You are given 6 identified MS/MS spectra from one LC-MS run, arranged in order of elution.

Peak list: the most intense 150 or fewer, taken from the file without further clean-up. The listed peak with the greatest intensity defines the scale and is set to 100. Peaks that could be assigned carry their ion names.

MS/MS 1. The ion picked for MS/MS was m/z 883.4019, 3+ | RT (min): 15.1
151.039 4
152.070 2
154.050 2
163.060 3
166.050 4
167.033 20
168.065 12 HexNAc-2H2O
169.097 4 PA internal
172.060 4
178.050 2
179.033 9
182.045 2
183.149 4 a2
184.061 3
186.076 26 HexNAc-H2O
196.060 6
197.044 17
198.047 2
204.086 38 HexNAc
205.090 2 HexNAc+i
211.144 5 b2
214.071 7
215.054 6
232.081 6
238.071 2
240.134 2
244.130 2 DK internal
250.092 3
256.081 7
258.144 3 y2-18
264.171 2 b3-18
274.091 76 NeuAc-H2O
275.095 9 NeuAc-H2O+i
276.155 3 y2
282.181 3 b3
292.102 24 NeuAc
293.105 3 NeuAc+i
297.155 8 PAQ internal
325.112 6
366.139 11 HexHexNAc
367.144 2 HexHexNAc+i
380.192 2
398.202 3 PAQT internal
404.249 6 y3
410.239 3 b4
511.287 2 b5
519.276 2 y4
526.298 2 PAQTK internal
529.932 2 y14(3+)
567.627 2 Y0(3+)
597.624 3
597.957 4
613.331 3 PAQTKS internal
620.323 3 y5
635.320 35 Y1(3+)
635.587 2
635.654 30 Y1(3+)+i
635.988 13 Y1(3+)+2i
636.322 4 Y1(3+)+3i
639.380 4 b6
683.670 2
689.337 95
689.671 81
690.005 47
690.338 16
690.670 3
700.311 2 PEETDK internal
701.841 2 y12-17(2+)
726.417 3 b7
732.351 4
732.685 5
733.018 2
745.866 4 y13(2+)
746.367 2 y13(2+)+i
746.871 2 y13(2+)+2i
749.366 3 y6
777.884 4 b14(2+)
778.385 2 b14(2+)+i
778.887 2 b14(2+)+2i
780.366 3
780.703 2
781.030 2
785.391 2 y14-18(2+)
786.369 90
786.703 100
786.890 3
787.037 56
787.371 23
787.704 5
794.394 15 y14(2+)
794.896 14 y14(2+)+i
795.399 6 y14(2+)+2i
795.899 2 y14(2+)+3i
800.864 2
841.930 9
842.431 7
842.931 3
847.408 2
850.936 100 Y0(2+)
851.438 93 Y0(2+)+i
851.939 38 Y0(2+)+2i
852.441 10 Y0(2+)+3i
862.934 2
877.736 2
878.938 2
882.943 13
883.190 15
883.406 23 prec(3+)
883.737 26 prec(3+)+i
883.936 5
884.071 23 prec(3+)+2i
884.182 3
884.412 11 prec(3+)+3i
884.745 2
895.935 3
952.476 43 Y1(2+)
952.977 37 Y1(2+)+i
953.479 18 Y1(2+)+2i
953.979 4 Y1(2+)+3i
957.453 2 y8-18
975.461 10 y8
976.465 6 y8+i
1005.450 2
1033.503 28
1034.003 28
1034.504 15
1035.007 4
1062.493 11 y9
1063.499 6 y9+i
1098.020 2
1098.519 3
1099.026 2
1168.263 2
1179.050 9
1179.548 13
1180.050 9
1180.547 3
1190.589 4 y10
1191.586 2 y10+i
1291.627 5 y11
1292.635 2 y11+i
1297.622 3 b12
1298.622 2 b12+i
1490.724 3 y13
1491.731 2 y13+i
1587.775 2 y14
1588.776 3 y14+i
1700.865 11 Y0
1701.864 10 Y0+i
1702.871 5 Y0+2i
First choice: IPAQTKSPEETDKEK with O-linked sugar of composition HexNAc1Hex1NeuAc2 (+947.323 Da); the site is not settled
Match probability: 90%

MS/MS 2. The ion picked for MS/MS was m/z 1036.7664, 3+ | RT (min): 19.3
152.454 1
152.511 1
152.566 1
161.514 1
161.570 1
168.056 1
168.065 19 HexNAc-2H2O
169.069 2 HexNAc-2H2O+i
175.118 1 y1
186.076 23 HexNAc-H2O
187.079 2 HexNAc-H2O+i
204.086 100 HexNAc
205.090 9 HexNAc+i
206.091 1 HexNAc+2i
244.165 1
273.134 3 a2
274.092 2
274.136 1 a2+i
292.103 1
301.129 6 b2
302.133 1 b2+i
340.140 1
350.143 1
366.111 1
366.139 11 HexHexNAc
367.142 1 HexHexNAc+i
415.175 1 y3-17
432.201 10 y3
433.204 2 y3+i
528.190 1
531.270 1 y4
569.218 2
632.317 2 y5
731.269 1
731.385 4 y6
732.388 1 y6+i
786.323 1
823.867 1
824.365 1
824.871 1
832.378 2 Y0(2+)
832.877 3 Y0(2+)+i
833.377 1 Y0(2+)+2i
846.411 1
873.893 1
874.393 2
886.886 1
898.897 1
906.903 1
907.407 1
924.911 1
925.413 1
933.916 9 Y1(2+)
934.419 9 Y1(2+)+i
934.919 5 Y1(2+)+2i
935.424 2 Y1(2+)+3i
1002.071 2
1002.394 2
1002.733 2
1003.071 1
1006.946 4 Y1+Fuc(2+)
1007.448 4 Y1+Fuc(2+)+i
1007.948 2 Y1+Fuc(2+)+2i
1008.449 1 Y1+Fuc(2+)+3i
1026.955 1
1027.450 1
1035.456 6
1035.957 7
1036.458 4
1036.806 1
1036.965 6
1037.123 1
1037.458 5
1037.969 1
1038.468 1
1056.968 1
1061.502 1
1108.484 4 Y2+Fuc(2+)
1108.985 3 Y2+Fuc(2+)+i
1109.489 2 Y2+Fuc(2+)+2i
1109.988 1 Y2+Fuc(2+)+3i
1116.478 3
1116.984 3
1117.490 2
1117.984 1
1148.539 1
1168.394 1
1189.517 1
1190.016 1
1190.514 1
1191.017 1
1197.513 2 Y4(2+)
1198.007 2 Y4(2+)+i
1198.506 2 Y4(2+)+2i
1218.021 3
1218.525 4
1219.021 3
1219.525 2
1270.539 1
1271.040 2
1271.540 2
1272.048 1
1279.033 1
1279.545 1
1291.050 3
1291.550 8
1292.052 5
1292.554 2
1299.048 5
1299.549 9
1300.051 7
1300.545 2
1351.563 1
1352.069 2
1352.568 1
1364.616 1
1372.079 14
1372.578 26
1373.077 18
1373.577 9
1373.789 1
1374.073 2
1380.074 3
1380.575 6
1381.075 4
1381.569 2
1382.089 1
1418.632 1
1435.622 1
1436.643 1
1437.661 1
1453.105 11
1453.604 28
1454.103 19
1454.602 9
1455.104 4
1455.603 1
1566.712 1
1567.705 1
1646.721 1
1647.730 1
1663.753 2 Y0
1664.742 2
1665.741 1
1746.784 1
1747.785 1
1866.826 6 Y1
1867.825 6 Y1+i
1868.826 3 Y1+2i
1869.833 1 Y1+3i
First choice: HYTN[Glycan:HexNAc4Hex3Fuc1]SSQDVTVPC[Carbamidomethyl]R
Match probability: 90%
Formula: C124H198N26O64S; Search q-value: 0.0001

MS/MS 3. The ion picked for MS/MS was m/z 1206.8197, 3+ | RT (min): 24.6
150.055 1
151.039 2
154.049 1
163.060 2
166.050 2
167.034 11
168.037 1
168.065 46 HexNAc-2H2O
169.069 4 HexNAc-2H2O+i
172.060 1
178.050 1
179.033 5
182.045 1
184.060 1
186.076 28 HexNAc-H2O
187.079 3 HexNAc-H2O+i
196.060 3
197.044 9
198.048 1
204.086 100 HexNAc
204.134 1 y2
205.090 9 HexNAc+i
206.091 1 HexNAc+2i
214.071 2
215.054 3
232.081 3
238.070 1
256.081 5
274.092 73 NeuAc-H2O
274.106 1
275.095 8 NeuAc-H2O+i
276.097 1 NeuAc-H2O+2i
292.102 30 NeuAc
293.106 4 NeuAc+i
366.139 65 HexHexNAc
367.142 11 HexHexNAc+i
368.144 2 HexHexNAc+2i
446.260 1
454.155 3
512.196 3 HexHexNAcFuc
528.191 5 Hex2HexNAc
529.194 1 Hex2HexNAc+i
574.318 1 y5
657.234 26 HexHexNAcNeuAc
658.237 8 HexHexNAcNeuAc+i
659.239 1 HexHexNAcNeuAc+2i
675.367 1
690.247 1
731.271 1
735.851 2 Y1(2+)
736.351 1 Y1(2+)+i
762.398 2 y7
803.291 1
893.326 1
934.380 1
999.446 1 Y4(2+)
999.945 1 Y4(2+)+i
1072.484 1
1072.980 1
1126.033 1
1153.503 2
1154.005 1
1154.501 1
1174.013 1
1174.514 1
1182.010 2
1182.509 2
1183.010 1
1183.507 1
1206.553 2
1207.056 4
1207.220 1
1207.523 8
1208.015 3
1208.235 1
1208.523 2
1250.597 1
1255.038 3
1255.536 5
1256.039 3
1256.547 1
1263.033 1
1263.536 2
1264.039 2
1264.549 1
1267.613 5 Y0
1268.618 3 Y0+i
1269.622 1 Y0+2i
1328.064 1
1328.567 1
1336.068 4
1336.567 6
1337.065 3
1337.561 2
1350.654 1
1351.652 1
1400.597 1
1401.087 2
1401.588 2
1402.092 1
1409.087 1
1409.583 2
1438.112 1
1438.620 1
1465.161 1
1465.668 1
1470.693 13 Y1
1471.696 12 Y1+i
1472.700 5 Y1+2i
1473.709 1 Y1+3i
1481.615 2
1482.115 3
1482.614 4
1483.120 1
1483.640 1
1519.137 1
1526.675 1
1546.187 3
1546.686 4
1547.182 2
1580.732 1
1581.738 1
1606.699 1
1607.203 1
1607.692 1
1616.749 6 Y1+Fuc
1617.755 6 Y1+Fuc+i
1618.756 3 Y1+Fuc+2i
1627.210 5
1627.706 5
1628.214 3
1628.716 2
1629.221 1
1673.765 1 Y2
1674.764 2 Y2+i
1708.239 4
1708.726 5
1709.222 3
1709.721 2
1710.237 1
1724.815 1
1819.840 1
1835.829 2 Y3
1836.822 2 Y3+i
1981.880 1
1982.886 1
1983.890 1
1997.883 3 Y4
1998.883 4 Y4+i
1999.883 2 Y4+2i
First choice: LDN[Glycan:HexNAc4Hex5Fuc1NeuAc2]YSTQELGK
Match probability: 90%
Formula: C144H232N20O86; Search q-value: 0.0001

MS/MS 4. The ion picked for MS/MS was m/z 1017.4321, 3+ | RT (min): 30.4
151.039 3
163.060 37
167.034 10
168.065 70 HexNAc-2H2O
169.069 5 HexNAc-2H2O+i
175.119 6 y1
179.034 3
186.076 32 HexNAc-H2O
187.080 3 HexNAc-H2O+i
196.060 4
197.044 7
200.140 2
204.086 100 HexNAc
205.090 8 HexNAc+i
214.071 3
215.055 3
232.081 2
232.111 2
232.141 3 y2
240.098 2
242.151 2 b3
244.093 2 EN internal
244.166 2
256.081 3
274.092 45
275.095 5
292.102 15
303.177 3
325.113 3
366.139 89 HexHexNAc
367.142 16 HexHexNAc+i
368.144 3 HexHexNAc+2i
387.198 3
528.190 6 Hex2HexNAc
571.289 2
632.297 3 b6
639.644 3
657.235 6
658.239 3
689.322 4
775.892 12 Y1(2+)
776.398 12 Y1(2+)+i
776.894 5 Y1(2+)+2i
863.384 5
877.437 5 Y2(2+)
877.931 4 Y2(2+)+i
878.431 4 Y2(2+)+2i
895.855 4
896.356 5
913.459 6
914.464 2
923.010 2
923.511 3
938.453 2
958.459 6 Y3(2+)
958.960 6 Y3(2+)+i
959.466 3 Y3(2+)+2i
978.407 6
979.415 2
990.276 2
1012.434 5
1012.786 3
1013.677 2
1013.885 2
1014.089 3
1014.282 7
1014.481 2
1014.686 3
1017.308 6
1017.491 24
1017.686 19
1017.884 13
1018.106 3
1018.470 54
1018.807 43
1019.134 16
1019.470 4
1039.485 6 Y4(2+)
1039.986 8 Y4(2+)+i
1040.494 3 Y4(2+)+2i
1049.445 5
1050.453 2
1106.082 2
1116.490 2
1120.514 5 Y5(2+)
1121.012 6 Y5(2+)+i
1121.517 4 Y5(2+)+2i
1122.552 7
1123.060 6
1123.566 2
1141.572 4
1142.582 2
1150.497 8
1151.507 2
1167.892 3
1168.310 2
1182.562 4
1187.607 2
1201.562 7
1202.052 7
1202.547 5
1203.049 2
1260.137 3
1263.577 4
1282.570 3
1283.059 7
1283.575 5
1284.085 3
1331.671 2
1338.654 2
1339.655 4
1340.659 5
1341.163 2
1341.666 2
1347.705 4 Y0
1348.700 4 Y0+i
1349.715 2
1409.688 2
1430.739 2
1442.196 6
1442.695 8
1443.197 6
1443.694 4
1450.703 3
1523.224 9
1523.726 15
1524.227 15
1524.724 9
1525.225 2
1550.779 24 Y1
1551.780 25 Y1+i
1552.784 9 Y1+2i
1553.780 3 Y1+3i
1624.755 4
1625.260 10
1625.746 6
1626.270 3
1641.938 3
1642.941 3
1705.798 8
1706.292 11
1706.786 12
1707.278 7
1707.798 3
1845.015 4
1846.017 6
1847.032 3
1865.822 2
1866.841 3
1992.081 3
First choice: ALGFENATQALGR with an N-glycan of about 1703 Da, composition not settled
Match probability: 90%

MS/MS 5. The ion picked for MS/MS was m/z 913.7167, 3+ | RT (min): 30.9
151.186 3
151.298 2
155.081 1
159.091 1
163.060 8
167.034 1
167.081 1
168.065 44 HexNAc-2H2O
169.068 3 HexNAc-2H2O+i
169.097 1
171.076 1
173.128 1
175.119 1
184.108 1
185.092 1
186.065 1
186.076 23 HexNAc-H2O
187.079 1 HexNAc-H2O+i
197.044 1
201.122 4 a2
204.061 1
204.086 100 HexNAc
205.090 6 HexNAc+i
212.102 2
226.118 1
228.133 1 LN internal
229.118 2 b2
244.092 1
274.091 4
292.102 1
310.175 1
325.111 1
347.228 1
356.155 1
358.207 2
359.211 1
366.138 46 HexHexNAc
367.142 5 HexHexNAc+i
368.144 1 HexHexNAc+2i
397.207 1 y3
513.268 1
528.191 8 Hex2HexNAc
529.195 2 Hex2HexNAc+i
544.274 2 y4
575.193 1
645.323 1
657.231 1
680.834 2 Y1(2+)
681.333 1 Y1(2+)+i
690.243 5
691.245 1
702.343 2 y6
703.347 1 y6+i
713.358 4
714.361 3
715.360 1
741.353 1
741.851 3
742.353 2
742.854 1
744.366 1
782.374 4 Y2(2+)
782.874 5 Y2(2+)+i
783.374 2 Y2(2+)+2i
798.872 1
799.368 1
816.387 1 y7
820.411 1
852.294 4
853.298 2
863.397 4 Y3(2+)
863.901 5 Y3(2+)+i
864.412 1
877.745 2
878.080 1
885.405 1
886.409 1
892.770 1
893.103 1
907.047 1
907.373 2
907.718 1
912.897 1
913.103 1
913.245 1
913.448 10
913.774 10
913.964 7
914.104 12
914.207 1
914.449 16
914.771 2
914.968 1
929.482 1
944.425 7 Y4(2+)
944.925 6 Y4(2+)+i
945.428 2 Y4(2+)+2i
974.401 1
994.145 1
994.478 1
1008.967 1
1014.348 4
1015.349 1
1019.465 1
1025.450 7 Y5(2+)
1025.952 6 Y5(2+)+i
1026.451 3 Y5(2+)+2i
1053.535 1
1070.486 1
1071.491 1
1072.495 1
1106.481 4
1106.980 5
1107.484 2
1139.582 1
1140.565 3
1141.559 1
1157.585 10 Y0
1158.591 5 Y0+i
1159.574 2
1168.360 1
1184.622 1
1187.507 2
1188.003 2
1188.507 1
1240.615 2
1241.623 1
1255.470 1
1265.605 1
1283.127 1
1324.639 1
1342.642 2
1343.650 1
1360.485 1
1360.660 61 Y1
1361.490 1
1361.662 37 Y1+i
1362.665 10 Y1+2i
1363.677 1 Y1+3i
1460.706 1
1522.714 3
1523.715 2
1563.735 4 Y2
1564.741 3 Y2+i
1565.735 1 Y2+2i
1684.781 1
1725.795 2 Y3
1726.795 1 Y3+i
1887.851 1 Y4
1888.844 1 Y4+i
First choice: DILNGTFSYK plus an N-glycan near 1582 Da; its composition is open
Match probability: 90%

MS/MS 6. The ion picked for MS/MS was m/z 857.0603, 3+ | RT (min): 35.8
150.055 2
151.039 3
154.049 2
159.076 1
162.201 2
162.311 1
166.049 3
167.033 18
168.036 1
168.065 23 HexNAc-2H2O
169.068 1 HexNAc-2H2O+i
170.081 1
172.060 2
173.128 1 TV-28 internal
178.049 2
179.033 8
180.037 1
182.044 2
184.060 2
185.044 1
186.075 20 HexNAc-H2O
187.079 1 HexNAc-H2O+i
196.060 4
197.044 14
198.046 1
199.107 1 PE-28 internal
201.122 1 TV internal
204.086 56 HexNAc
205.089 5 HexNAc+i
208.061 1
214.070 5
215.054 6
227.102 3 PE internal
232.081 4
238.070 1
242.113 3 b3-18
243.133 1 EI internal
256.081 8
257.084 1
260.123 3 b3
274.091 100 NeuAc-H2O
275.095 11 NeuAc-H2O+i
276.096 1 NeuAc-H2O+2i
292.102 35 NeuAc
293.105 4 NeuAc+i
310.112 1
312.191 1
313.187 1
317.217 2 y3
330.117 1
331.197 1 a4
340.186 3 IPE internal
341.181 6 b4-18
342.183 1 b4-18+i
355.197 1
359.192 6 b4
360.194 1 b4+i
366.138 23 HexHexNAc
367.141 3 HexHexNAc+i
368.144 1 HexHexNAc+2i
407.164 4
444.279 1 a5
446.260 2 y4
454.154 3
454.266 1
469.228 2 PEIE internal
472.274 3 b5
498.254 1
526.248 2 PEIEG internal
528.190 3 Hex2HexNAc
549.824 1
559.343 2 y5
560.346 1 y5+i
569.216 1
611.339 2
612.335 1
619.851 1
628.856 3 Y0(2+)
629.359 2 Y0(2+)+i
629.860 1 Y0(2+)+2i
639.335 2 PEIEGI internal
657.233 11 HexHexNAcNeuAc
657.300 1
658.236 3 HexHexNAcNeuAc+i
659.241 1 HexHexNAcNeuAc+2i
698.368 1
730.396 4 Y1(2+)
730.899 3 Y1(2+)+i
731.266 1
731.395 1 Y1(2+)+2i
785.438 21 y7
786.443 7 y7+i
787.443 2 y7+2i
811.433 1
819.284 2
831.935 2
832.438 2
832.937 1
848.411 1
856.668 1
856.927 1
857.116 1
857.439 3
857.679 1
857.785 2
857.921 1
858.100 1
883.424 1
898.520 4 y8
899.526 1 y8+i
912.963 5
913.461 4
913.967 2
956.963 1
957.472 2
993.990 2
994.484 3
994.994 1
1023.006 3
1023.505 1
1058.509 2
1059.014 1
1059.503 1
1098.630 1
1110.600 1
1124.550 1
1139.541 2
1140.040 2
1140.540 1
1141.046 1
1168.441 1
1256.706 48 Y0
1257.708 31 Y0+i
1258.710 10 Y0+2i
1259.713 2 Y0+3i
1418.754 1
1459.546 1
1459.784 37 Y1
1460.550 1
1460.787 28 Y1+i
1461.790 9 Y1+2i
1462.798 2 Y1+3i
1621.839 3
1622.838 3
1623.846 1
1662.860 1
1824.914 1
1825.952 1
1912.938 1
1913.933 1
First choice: SATVIPEIEGIK with O-linked sugar of composition HexNAc2Hex2NeuAc2 (+1312.455 Da) (unlocalised)
Match probability: 90%

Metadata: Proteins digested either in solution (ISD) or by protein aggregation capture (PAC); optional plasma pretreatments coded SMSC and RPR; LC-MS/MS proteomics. For digestion, trypsin was used. Which fragmentation method? HCD.